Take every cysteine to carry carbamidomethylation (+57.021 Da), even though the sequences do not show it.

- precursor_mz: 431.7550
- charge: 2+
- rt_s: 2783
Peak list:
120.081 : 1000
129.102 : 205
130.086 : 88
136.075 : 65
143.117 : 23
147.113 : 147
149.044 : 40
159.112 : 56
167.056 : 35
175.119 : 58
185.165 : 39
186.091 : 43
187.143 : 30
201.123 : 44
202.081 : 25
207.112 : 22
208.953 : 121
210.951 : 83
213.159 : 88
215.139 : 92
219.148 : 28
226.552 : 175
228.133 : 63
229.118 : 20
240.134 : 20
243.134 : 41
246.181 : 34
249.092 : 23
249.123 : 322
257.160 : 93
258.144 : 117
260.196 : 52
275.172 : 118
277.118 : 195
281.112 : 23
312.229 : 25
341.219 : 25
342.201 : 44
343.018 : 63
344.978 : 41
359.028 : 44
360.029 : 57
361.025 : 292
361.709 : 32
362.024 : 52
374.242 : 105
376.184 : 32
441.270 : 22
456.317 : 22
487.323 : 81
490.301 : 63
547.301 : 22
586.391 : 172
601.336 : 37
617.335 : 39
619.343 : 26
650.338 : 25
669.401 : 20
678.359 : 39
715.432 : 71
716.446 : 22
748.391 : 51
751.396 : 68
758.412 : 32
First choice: FEVLVQK
Confidence in the match: 0.99
PTMs: none; Formula: C41H67N9O11; Calculated mass: 861.4960 Da; Bond coverage: 6 of 6; Protein match: Ribokinase (CBS1_02915, A0ABX5QQT3); Organism: Fervidobacterium changbaicum; Observed mass: 861.495 Da
Fragment ions: 147.113 = y1+, 275.172 = y2+, 374.242 = y3+, 487.323 = y4+, 586.391 = y5+, 715.432 = y6+, 277.118 = b2+, 376.184 = b3+, 129.102 = y1-H2O+, 130.086 = y1-NH3+, 257.160 = y2-H2O+, 258.144 = y2-NH3+, 249.123 = a2+, 185.165 = int. VL-CO, 201.123 = int. EV-CO, 213.159 = int. VL, 228.133 = int. VQ, 229.118 = int. EV, 312.229 = int. VLV, 341.219 = int. LVQ, 342.201 = int. EVL, 441.270 = int. EVLV, 120.081 = immonium F

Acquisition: The sample originates from Fervidobacterium changbaicum. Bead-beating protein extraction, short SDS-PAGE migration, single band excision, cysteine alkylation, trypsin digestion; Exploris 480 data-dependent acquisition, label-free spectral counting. Experimental condition: strain: CBS-1; genome: CP026721. The proteins had been digested by trypsin. Instrument = Orbitrap Exploris 480.